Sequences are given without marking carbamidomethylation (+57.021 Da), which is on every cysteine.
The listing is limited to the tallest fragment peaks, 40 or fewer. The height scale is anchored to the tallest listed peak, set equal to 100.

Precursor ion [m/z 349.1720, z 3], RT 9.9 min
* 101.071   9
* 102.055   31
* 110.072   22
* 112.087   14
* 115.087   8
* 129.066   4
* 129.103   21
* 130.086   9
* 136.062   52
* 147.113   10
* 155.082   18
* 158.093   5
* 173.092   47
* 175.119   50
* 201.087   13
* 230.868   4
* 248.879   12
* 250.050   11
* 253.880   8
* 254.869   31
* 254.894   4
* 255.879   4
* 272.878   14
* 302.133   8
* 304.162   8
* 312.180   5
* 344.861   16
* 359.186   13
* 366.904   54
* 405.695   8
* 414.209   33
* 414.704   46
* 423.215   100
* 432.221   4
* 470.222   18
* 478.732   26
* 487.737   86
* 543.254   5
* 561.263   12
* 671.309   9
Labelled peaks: 175.119 = y1 +R, 304.162 = y2 +E, 432.221 = y3 +Q, 561.263 = y4 +E, 359.186 = y5^2 +R, 423.215 = y6^2 +Q, 487.737 = y7^2 +E, 201.087 = b2 +AE, 158.093 = y1-17, 414.209 = y3-18, 543.254 = y4-18, 414.704 = y6-17^2, 478.732 = y7-18^2, 173.092 = a2, 101.071 = imm Q, 102.055 = imm E, 112.087 = imm R-17
Putative IDs:
- AEQREQER, probability 99%
Modifications: none
Chemical formula: C40H68N16O17
Calculated monoisotopic mass: 1044.4948 Da
Error: -0.6 ppm
Matched intensity: 59%
Backbone bonds with an ion: 7 of 7

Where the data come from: Biological source: Homo sapiens. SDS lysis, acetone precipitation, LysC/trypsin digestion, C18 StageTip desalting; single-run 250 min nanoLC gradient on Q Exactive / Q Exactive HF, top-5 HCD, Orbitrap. Conditions of this sample: material: cell line; strain: IOSE7675. Peptides were generated by digestion with trypsin. Which fragmentation method? HCD.